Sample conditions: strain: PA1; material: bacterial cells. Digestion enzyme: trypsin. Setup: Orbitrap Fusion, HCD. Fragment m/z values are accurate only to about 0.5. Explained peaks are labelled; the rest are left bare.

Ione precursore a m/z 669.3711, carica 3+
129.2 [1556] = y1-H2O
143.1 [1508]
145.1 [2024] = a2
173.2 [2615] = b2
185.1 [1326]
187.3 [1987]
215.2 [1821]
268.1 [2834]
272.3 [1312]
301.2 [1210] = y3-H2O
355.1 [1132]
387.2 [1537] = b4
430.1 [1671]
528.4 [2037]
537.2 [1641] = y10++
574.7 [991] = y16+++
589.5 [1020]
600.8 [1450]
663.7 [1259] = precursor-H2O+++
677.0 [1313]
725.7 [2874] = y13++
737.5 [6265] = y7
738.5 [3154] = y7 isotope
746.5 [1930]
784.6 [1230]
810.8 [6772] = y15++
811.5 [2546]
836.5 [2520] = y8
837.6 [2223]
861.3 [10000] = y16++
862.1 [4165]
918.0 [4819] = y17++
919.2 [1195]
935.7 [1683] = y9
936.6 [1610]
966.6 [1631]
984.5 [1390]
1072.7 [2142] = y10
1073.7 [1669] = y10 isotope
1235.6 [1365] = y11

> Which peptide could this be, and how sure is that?
ATLTGILTYHVVPGTYTAK
Conf.: 99%

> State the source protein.
Fasciclin domain-containing protein (KEC54_20450, A0AAX3WFJ7), residues 107 to 125 (not unique: other genes encoding it, 2).

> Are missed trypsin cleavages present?
No, none.

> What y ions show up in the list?
y7, y8, y9, y10, y11, y13, y15, y16 and y17.

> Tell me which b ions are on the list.
b2 and b4.